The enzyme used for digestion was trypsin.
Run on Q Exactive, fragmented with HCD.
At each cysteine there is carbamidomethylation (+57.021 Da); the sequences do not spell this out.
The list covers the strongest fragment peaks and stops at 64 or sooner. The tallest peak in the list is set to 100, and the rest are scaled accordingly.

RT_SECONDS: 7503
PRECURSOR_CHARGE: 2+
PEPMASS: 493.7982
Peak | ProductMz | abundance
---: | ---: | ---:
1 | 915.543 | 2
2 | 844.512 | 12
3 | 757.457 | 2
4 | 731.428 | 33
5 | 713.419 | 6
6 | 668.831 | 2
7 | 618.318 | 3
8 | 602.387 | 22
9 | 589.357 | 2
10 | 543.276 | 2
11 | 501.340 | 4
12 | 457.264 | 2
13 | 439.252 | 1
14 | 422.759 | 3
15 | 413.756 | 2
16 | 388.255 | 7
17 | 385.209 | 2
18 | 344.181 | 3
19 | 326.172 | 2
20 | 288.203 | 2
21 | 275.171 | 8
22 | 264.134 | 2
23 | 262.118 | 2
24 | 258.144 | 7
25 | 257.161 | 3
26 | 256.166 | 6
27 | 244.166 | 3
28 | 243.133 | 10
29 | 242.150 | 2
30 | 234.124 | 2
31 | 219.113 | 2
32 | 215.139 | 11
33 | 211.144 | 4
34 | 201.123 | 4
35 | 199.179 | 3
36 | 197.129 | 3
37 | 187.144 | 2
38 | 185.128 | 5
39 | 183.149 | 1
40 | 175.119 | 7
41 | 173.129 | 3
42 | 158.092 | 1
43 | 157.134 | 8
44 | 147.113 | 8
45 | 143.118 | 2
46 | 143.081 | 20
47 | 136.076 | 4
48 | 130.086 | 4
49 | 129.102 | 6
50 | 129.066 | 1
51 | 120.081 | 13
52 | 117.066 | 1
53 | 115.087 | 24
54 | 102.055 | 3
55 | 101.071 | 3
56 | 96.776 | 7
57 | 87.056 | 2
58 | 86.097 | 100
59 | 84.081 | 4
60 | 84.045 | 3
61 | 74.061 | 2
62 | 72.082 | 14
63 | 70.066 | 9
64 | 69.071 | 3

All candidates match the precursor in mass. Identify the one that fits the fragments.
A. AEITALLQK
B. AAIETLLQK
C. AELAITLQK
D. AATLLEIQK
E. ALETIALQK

B, AAIETLLQK. The counts of b and y ions that match are 5 for A, 12 for B, 6 for C, 7 for D and 5 for E.

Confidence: 0.99
Identified fragments: 74.061 (T immonium), 84.045 (E-H2O immonium), 84.081 (K-NH3 immonium), 86.097 (L/I immonium), 101.071 (Q immonium), 102.055 (E immonium), 115.087 (a2), 129.102 (y1-H2O), 130.086 (y1-NH3), 143.081 (b2), 147.113 (y1), 157.134 (internal-AI-CO), 185.128 (internal-AI), 187.144 (internal-TL-CO), 197.129 (internal-TL-H2O), 215.139 (internal-TL), 242.150 (internal-LQ), 243.133 (internal-IE), 256.166 (b3), 257.161 (y2-H2O), 258.144 (y2-NH3), 275.171 (y2), 326.172 (internal-IET-H2O), 344.181 (internal-IET), 385.209 (b4), 388.255 (y3), 413.756 (y7-H2O(2+)), 422.759 (y7(2+)), 457.264 (internal-IETL), 501.340 (y4), 602.387 (y5), 713.419 (y6-H2O), 731.428 (y6), 844.512 (y7), 915.543 (y8)